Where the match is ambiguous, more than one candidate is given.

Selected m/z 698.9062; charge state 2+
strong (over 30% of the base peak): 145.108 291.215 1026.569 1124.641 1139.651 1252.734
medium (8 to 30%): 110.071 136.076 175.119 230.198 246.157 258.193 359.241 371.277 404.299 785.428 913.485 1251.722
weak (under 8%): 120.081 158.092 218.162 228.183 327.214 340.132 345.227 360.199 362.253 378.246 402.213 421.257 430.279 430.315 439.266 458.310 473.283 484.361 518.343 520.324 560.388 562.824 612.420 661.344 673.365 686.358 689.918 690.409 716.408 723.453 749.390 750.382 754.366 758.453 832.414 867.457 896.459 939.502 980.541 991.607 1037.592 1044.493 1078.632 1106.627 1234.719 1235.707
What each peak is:
136.076: imm. Y
145.108: intact tag
230.198: a1
258.193: b1
291.215: y1
327.214: b2-H2O
345.227: b2
404.299: y2
430.315: a3
458.310: b3
518.343: y3
716.408: b6
939.502: y7
Match: (itraq4)-LSISGNYNLK(itraq4)
Assignment confidence: 99%
PTMs: an iTRAQ 4-plex tag on the N-terminus and an iTRAQ 4-plex tag on K10 | Chemical formula: C57[13C]6H105N15[15N]2O18 | Calculated monoisotopic mass: 1395.7965 Da | Error: +0.9 ppm | Share of listed intensity explained: 27% | Bond coverage: 7 of 9 | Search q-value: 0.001 | Neutral mass: 1395.798 Da

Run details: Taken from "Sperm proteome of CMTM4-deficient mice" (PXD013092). The sample material stems from Mus musculus. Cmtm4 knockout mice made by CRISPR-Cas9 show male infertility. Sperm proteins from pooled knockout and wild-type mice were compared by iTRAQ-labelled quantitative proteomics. Digestion of the proteins employed trypsin. Spectra were acquired on Q Exactive.